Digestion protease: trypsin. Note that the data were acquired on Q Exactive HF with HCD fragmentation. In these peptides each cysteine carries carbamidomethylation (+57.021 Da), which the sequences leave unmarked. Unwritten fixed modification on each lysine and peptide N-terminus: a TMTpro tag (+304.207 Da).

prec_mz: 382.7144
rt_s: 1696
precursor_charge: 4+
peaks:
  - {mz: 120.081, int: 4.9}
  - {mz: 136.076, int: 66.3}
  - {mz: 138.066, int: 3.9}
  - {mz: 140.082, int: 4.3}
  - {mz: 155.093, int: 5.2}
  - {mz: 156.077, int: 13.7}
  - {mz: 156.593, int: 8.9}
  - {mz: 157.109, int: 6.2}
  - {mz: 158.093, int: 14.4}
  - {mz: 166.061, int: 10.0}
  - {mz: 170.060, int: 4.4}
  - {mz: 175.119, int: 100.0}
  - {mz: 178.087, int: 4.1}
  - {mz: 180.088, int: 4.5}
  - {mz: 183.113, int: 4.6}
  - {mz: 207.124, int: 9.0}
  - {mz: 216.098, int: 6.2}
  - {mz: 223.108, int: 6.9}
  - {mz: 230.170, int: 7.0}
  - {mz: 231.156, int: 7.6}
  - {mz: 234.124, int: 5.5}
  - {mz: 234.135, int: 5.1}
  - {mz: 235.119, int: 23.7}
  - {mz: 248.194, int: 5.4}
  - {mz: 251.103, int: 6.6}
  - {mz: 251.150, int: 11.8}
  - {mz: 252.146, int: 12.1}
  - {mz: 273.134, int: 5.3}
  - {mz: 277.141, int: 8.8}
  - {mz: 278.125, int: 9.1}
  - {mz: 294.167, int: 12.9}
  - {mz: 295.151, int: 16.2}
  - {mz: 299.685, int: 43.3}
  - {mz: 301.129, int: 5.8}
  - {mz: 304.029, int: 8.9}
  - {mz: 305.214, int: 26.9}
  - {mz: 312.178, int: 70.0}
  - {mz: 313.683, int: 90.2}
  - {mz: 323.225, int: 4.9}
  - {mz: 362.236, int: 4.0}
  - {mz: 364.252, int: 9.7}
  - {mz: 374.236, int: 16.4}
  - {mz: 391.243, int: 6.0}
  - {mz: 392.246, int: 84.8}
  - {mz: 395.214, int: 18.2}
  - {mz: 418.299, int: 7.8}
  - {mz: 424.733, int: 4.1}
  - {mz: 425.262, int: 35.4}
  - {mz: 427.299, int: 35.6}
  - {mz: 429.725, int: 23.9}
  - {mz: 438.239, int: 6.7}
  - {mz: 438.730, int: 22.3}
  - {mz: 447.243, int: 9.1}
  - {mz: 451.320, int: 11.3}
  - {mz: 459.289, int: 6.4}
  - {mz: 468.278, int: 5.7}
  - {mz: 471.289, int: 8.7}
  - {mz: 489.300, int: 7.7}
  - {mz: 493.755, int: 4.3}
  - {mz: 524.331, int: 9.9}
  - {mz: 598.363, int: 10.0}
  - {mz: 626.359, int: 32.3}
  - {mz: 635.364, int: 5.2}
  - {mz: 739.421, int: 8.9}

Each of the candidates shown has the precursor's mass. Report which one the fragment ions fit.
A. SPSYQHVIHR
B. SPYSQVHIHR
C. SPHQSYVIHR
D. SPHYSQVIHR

Answer: D

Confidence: firm, 99%
Fragment matches: 136.076 [Imm-Y], 156.593 [y2(2+)], 157.109 [y1-H2O], 158.093 [y1-NH3], 175.119 [y1], 207.124 [int(PH-CO)], 216.098 [int(SQ)], 223.108 [int(YS-CO)], 235.119 [int(PH)], 251.103 [int(YS)], 251.150 [int(IH)], 273.134 [int(HY-CO)], 294.167 [y2-H2O], 295.151 [y2-NH3], 301.129 [int(HY)], 305.214 [whole tag], 312.178 [y2], 313.683 [b3(2+)], 364.252 [a1], 392.246 [b1], 395.214 [b4(2+)], 425.262 [y3], 429.725 [b5-H2O(2+)], 438.730 [b5(2+)], 471.289 [b2-H2O], 489.300 [b2], 493.755 [b6-H2O(2+)], 524.331 [y4], 598.363 [a3], 626.359 [b3], 635.364 [y5-NH3], 739.421 [y6]